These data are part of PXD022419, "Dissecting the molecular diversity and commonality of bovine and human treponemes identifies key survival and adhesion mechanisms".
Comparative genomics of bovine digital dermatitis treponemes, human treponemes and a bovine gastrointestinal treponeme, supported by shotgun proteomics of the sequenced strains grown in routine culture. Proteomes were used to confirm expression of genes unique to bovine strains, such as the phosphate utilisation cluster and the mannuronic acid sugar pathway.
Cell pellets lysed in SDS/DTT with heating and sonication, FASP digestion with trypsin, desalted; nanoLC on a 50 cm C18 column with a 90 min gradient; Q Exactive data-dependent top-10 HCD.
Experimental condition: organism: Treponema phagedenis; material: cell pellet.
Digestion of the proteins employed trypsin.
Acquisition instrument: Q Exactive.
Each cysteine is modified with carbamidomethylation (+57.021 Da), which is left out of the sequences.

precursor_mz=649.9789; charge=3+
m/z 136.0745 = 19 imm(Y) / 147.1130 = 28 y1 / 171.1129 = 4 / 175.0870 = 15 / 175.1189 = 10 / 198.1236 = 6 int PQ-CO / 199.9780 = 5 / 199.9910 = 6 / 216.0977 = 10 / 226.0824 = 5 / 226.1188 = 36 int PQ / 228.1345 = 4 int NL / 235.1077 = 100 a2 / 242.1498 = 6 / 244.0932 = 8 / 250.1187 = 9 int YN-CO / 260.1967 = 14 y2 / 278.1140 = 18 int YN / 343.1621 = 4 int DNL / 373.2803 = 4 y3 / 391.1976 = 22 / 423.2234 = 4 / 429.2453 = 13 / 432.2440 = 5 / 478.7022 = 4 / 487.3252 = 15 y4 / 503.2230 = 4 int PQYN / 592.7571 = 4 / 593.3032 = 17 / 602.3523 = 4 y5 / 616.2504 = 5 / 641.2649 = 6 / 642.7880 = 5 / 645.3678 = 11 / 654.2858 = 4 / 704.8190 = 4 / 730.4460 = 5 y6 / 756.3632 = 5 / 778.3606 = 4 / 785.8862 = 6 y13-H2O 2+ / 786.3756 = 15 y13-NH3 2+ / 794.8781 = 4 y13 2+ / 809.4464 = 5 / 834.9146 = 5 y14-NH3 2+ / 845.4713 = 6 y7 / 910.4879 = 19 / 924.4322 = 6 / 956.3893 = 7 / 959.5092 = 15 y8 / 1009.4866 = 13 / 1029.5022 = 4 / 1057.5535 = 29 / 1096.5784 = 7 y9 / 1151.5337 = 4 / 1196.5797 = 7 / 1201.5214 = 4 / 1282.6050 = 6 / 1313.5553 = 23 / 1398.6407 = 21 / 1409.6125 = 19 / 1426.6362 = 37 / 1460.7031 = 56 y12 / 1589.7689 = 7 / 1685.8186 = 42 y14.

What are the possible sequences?
  DFPQYNSHNDKDNLIK: very strong, 99%

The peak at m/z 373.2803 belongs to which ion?
m/z 373.2803 is identified as y3, representing the last 3 residues (LIK), charge 1+.

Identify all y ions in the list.
y1, y2, y3, y4, y5, y6, y7, y8, y9, y12, y13 and y14.

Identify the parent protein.
Bifunctional (P)ppGpp synthetase/guanosine-3',5'-bis(Diphosphate) 3'-pyrophosphohydrolase (FUT82_13600, A0AAE6IV81, Treponema phagedenis), residues 17 to 32 (shared; other genes: 1).